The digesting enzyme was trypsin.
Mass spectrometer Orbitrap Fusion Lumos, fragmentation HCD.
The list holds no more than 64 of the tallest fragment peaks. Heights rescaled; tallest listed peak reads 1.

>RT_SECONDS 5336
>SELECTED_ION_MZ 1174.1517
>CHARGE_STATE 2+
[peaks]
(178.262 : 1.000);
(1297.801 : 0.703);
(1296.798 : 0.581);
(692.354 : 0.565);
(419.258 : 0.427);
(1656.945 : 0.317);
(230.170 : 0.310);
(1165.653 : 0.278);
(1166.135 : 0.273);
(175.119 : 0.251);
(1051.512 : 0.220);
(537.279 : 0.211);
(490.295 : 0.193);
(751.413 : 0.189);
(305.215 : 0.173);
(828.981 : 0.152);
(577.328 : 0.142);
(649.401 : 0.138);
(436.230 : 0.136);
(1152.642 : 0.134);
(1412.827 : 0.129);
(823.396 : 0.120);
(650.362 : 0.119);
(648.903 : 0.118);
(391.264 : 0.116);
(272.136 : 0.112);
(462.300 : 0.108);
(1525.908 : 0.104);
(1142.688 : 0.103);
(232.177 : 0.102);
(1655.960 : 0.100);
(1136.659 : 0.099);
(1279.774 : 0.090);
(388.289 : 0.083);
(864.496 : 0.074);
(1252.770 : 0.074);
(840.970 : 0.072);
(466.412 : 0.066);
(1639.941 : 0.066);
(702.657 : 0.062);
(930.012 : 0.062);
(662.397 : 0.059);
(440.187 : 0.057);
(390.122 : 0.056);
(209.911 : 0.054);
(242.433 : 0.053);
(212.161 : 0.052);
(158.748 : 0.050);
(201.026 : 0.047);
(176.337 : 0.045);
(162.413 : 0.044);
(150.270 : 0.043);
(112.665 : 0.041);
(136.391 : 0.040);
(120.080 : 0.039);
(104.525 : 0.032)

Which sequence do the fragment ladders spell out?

Precursor neutral mass is 2346.289 Da (m/z 1174.1517, charge state 2+).

y series from the C-terminal end, starting value H2O + H+ (19.018):
y1 175.119: +156.101 = R
y3 436.230: +261.111 = a gap that could be F + N
y4 537.279: +101.049 = T
y5 650.362: +113.083 = L/I
y6 751.413: +101.051 = T
y7 864.496: +113.083 = L/I
y8 1296.798: +432.302 = K(+304.21)
y(n) 1655.960: +359.162 = an open gap
Gap between the last y ion and the whole peptide (MH+): 691.34 = an open gap

Reading from the N-terminal end, the b series starts at a proton (1.007):
b1 419.258: +418.251 = N with the terminal +304.21
b2 490.295: +71.037 = A
b3 577.328: +87.033 = S
b4 692.354: +115.026 = D
b5 823.396: +131.042 = M
b7 1051.512: +228.116 = a gap that could be D + L/I, or E + V

These singly charged ions give only part of the sequence: [TMTpro]-NASDM<gap 228.116>K[TMTpro]LTLT<gap 261.111>R. Leu and Ile weigh the same, so both are written L.

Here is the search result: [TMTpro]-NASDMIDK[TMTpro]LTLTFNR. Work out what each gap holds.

ID accounts for the 228.116 gap (calc. 228.111).
FN accounts for the 261.111 gap (calc. 261.111).
Whole peptide: calculated 2346.286 Da, measured 2346.289.

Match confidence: almost certain
Peak annotations:
- 1297.801: y8 isotope
- 1296.798: y8
- 692.354: b4
- 419.258: b1
- 175.119: y1
- 1051.512: b7
- 537.279: y4
- 490.295: b2
- 751.413: y6
- 305.215: cleaved tag
- 577.328: b3
- 649.401: y8++ isotope
- 436.230: y3
- 823.396: b5
- 650.362: y5
- 648.903: y8++
- 391.264: a1
- 272.136: y2-NH3
- 462.300: a2
- 1655.960: y11
- 1279.774: y8-NH3
- 864.496: y7
- 120.080: immonium F